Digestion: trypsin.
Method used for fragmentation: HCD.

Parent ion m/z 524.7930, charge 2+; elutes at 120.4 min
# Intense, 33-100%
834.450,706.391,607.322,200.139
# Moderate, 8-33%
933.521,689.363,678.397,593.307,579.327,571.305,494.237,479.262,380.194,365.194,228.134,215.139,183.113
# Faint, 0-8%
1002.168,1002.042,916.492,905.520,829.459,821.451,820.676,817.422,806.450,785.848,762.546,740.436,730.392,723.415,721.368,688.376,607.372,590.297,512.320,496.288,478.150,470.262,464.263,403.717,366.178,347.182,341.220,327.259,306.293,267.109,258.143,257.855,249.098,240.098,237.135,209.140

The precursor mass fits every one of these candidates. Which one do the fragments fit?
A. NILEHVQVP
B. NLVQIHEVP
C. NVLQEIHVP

Answer: A (NILEHVQVP). In terms of matched b and y ions, the counts are 10 for A, 5 for B and 3 for C.

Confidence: high, 99%
Identified fragments: y2 at 215.14; y5 at 579.33; y7 at 821.45; b2 at 228.13; b3 at 341.22; b4 at 470.26; b5 at 607.32; b6 at 706.39; b7 at 834.45; b8 at 933.52; b5-NH3 at 590.30; b6-H2O at 688.38; b6-NH3 at 689.36; b7-NH3 at 817.42; b8-NH3 at 916.49; a2 at 200.14; a6 at 678.40; a7 at 806.45; a8 at 905.52; HV-CO internal at 209.14; HV internal at 237.14; EH-H2O internal at 249.10; EH internal at 267.11; HVQ internal at 365.19; EHV internal at 366.18; LEH internal at 380.19; HVQV internal at 464.26; LEHV internal at 479.26; EHVQ internal at 494.24